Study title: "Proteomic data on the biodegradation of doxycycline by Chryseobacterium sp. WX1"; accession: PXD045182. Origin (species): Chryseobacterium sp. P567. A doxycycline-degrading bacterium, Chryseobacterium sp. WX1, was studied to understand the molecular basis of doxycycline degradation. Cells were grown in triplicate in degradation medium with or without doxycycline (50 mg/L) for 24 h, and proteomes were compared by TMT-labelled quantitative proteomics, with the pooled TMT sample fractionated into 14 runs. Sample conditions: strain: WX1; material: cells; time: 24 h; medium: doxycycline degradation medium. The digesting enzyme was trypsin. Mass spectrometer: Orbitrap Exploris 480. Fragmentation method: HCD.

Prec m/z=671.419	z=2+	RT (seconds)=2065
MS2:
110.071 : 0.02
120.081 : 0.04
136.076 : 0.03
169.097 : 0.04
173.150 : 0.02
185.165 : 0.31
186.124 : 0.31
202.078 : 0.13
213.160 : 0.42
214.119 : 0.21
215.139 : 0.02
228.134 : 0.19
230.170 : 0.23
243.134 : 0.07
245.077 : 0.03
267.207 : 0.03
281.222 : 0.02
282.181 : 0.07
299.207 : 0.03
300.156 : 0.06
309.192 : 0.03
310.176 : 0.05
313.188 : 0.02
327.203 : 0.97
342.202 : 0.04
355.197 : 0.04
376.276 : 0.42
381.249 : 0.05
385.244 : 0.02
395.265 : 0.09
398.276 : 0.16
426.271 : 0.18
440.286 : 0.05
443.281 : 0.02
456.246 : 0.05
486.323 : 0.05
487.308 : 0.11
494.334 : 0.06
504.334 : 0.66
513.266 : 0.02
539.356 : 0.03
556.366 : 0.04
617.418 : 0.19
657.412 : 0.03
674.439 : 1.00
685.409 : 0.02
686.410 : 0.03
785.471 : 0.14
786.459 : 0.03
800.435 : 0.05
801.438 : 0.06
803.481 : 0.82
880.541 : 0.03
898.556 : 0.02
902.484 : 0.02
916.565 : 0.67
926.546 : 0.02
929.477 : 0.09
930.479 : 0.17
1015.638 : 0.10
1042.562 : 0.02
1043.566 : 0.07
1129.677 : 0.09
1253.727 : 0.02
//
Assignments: y1 at 376.276; y2 at 504.334; y3 at 617.418; y4 at 674.439; y5 at 803.481; y6 at 916.565; y7 at 1015.638; y8 at 1129.677; b2 at 213.160; b3 at 327.203; b4 at 426.271; b5 at 539.356; y2-18 at 486.323; y2-17 at 487.308; y4-17 at 657.412; y5-18 at 785.471; y5-17 at 786.459; y6-18 at 898.556; b3-18 at 309.192; b3-17 at 310.176; a2 at 185.165; a3 at 299.207; a4 at 398.276; int. NV-28 at 186.124; int. NV at 214.119; int. LE-28 at 215.139; int. LN at 228.134; int. LE at 243.134; int. LEG at 300.156; int. VLE at 342.202; int. LNVL at 440.286; int. NVLE at 456.246; tag ion at 230.170
Proposed sequence: VLNVLEGIQK[TMT6plex] (confidence 99%)
Modified residues: a TMT 6/10/11-plex tag on K10; Molecular formula: C58[13C]4H109N14[15N]O17; Monoisotopic mass: 1340.8230 Da; Intensity explained: 85%; Neutral mass: 1340.823 Da; Residues the ladder does not order: V1-L2